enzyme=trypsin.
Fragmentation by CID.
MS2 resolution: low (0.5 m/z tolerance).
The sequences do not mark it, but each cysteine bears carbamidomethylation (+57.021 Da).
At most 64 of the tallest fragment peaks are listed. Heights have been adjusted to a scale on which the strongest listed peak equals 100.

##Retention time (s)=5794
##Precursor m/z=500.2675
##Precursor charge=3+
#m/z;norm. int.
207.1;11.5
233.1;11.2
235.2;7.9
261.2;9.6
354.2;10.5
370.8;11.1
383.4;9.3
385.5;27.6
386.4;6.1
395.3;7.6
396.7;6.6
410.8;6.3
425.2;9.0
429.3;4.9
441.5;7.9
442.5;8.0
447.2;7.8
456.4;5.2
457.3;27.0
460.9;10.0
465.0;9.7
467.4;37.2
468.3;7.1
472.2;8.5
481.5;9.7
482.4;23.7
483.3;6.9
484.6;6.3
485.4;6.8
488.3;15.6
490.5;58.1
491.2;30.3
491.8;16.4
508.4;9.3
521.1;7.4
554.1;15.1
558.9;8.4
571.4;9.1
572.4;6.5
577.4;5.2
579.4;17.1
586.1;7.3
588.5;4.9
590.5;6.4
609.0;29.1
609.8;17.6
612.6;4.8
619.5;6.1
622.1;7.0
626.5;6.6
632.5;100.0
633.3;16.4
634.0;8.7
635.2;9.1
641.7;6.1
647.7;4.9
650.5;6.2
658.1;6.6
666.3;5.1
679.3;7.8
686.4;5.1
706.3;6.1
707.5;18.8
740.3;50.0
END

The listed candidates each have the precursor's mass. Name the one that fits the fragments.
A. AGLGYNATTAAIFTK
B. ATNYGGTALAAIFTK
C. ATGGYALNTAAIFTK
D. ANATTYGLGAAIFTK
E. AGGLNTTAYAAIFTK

ANATTYGLGAAIFTK, option D.

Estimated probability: 99%
What each peak is: y7 at 707.5 | y5 at 579.4 | y7^2+ at 354.2 | b10^2+ at 460.9 | y4 at 508.4 | y11^2+ at 571.4 | b9^2+ at 425.2 | b7 at 679.3 | y3 at 395.3 | y8^2+ at 410.8 | y6 at 650.5